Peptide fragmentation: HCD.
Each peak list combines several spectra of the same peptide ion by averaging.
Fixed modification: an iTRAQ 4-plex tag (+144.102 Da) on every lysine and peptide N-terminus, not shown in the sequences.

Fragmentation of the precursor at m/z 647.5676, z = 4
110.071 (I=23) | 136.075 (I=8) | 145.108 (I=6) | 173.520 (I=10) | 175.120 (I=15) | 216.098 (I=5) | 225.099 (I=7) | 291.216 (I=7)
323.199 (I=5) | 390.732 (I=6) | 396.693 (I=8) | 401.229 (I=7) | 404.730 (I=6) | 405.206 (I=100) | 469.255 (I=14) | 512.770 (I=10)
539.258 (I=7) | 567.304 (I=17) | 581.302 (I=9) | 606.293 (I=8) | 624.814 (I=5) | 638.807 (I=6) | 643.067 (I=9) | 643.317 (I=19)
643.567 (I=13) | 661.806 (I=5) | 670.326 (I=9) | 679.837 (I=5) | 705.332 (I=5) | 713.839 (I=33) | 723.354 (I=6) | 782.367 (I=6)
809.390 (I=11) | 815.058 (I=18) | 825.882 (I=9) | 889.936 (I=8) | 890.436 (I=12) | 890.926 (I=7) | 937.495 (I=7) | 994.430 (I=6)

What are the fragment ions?
y(1) = 175.12, y(4) = 539.26, y(6) = 809.39, y(6)^2 = 405.21, y(10)^2 = 606.29, y(11)^2 = 670.33, y(12)^2 = 713.84, y(13)^2 = 782.37, y(14)^2 = 825.88, b(3)^2 = 323.20, b(4)^2 = 404.73, b(5) = 937.50, b(5)^2 = 469.26, b(6)^2 = 512.77, b(7)^2 = 581.30, b(8)^2 = 624.81, b(13)^2 = 889.94, y(6)-17^2 = 396.69, y(8)-17 = 994.43, y(11)-17^2 = 661.81, y(12)-17^2 = 705.33, b(9)-18^2 = 679.84, b(10)-18^2 = 723.35, precursor-18^4 = 643.07, precursor-17^4 = 643.32, int. SQ = 216.10, int. SH = 225.10, Imm-H = 110.07, Imm-Y = 136.08, cleaved tag = 145.11, precursor-17^4 iso1 = 643.57, b(13)^2 iso1 = 890.44, b(13)^2 iso2 = 890.93

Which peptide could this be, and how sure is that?
NNKYESHSQSLSDNRNSYR (99%)

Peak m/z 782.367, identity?
m/z 782.367 is identified as y(13)^2, representing the last 13 residues (HSQSLSDNRNSYR), charge 2+.

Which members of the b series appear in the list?
b3, b4, b5, b6, b7, b8 and b13.